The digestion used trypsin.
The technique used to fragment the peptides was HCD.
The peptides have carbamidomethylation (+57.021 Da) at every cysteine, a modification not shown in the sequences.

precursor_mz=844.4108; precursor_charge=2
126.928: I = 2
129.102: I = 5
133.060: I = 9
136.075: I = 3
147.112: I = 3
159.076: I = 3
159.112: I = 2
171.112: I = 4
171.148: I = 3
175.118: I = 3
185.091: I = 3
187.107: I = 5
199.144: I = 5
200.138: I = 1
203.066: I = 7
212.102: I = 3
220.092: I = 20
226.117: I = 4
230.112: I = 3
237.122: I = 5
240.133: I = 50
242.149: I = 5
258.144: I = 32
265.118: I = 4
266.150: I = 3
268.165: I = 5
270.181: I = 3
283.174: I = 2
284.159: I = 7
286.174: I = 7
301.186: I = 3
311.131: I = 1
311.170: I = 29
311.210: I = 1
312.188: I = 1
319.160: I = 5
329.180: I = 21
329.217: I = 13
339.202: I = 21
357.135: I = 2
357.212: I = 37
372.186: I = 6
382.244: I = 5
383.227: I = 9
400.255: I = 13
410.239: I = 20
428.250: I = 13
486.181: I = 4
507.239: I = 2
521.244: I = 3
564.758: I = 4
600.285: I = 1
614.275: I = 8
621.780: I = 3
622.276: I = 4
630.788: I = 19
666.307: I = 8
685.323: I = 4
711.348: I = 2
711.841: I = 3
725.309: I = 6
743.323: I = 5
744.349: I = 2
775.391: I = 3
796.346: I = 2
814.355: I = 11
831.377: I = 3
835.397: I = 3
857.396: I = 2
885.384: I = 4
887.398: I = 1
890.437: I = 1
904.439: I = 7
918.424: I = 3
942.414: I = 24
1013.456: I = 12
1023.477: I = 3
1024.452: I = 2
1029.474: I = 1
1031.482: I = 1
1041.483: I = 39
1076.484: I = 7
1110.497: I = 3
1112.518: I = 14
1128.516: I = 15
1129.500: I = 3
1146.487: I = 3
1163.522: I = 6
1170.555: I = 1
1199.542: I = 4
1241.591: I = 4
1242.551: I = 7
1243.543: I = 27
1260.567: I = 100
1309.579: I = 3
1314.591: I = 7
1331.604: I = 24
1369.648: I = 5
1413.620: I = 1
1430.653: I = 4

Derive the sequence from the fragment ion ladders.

For precursor m/z 844.4108 and charge 2+: neutral mass 1686.807 Da.

y ions read from the C-terminal end; the starting point is water plus a proton (19.018):
y1 133.060: +114.042 = N
y2 220.092: +87.032 = S
y3 319.160: +99.068 = V
y ion 775.391: +456.231 = a gap that this step does not resolve
y ion 904.439: +129.048 = E
y ion 1076.484: +172.045 = a gap that could be D + G
y ion 1163.522: +87.038 = S
y ion 1260.567: +97.045 = P
y ion 1331.604: +71.037 = A
Subtract the last y ion from the whole peptide (MH+): 356.21 = a gap that this step does not resolve

b series read N-terminus first; origin at a proton (1.007):
b2 159.076: +158.069 = a gap that could be A + S, or G + T
b3 258.144: +99.068 = V
b4 357.212: +99.068 = V
b5 428.250: +71.038 = A
b ion 1170.555: +742.305 = a gap that this step does not resolve
b ion 1241.591: +71.036 = A
b ion 1369.648: +128.057 = Q
From the last b ion up to MH+ less water: 300.16 = a gap that this step does not resolve

b 1170.555 plus y 775.391 differs from the neutral mass plus two protons by 257.12 = a gap that could be A + W, or E + K

These singly charged ions give only part of the sequence: <gap 158.069>VVAPS<gap 172.045>E<gap 257.12>AQVSN.

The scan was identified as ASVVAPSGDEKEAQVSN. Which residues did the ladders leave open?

Gap 158.069 -> AS (158.069)
Gap 172.045 -> GD (172.048)
Gap 257.12 -> KE (257.138)
Total: 1686.806 Da calculated, 1686.807 Da from the precursor.

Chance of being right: 0.99
Annotation:
* 133.060 = y1
* 159.076 = b2
* 159.112 = internal SV-CO
* 171.112 = internal VA
* 171.148 = internal VV-CO
* 185.091 = internal PS
* 187.107 = internal SV
* 199.144 = internal VV
* 203.066 = y2-NH3
* 220.092 = y2
* 240.133 = b3-H2O
* 258.144 = b3
* 268.165 = internal VAP
* 270.181 = internal VVA
* 286.174 = internal SVV
* 311.170 = internal KEA-H2O
* 319.160 = y3
* 329.180 = internal KEA
* 329.217 = a4
* 339.202 = b4-H2O
* 357.212 = b4
* 400.255 = a5
* 410.239 = b5-H2O
* 428.250 = b5
* 486.181 = internal PSGDE
* 614.275 = internal PSGDEK
* 621.780 = y12-H2O++
* 622.276 = y12-NH3++
* 630.788 = y12++
* 666.307 = y13++
* 775.391 = y7
* 835.397 = precursor-H2O++
* 904.439 = y8
* 1076.484 = y10
* 1146.487 = y11-NH3
* 1163.522 = y11
* 1170.555 = b12
* 1241.591 = b13
* 1242.551 = y12-H2O
* 1243.543 = y12-NH3
* 1260.567 = y12
* 1331.604 = y13
* 1369.648 = b14